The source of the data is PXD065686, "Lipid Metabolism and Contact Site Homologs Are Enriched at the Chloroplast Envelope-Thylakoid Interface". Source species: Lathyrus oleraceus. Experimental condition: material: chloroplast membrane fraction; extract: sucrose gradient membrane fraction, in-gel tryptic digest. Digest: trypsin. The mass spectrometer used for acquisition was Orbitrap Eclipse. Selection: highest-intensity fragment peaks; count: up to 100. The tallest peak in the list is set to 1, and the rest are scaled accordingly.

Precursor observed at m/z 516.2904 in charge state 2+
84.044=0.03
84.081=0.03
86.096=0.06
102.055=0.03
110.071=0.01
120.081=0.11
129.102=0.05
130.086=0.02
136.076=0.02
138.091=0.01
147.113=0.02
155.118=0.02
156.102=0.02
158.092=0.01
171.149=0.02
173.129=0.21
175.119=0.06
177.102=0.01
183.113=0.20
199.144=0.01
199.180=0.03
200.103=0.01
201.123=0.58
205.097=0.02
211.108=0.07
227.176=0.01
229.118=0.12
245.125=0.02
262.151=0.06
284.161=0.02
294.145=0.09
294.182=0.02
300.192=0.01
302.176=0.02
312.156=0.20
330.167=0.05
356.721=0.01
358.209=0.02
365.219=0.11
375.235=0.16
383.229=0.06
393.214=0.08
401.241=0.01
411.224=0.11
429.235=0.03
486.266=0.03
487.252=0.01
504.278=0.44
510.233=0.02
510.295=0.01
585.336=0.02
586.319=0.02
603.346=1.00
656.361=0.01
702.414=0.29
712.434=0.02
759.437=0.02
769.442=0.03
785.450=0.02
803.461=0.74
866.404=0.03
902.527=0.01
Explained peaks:
| m/z | ion |
|---|---|
| 175.119 | y1 |
| 262.151 | y2 |
| 375.235 | y3 |
| 504.278 | y4 |
| 603.346 | y5 |
| 302.176 | y5^2 |
| 702.414 | y6 |
| 803.461 | y7 |
| 902.527 | y8 |
| 229.118 | b2 |
| 330.167 | b3 |
| 429.235 | b4 |
| 158.092 | y1-17 |
| 245.125 | y2-17 |
| 358.209 | y3-17 |
| 486.266 | y4-18 |
| 487.252 | y4-17 |
| 585.336 | y5-18 |
| 586.319 | y5-17 |
| 785.450 | y7-18 |
| 211.108 | b2-18 |
| 312.156 | b3-18 |
| 411.224 | b4-18 |
| 510.295 | b5-18 |
| 102.055 | a1 |
| 201.123 | a2 |
| 401.241 | a4 |
| 171.149 | VV-28 internal |
| 199.144 | VV internal |
| 300.192 | VTV internal |
| 84.044 | E-18 immonium |
| 86.096 | L/I immonium |
Match: EVTVVELSR
Conf.: confident
Calculated monoisotopic mass: 1030.5659 Da
Cleavages seen: 8 of 8
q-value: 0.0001
Protein: Peptidase S49 domain-containing protein (KIW84_010733, A0A9D4YPC1)
Protein positions: 604-612
Protein's organism: Pisum sativum
Stretches of unproven order: none